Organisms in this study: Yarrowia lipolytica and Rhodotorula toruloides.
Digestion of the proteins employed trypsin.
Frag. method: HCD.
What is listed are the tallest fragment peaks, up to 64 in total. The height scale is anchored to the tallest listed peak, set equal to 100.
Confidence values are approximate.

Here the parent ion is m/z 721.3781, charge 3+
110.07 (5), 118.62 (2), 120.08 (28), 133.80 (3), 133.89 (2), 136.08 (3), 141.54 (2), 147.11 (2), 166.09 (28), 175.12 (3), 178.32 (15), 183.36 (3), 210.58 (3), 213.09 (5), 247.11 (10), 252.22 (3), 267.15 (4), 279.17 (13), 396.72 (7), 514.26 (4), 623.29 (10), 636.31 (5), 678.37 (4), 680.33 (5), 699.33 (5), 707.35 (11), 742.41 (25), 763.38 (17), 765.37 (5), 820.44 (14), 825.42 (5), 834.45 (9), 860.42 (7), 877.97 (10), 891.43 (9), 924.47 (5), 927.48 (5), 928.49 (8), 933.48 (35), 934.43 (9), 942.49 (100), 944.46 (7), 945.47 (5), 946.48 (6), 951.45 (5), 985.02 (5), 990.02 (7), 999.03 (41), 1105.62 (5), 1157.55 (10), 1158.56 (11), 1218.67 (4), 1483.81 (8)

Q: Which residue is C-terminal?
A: That is phenylalanine (F).

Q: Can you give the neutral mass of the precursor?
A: 2161.112 Da [(m/z − 1.00728) × 3].

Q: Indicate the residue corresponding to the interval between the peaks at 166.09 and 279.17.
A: Difference 113.08, in line with leucine or isoleucine (L/I) (residue mass 113.08).

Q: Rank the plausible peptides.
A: LAEHGQAILATIHQPSSELF [99%]

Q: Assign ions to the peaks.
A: 110.07 (Imm-H); 120.08 (Imm-F); 166.09 (y1); 279.17 (y2); 514.26 (int. PSSEL); 636.31 (b6); 678.37 (b13++); 707.35 (b7); 742.41 (b14++); 820.44 (b8); 834.45 (b16++); 877.97 (b17++); 933.48 (b18-H2O++); 942.49 (b18++); 944.46 (y8); 990.02 (b19-H2O++); 999.03 (b19++); 1105.62 (b11); 1158.56 (y10); 1218.67 (b12); 1483.81 (b14)

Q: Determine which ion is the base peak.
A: The signal at m/z 942.49 is annotated b18++: the first 18 residues (LAEHGQAILATIHQPSSE), charge 2+.

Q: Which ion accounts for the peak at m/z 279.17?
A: The annotation at m/z 279.17 is y2, which stands for the last 2 residues (LF), charge 1+.

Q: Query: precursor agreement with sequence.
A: Theoretical m/z 721.3795; mass error -2.0 ppm.